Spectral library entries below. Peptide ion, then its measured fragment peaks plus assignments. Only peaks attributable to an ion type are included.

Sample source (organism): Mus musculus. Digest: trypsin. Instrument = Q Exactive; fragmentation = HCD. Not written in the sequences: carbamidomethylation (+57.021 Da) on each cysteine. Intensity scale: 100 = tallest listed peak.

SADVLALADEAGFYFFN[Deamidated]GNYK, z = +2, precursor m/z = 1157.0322
185.1272 8 internal LA
187.0703 10 internal AD
274.0999 80 b(3)
345.1752 38 a(4)
373.1674 37 b(4)
399.2218 10 internal ADVL
468.2439 22 b(5)-18
481.2336 65 y(4)
486.2546 18 b(5)
539.2799 43 b(6)-18
557.2880 64 b(6)
596.2635 100 y(5)
652.3598 15 b(7)-18
670.3649 12 b(7)
743.3339 43 y(6)
890.3977 45 y(7)
1053.4680 40 y(8)
1257.5475 58 y(10)
1328.5870 22 y(11)
1572.6458 42 y(13)
1573.6466 45 y(13) M+1
1643.6855 51 y(14)
1756.7771 40 y(15)
1827.7997 21 y(16)
Probability correct: 0.99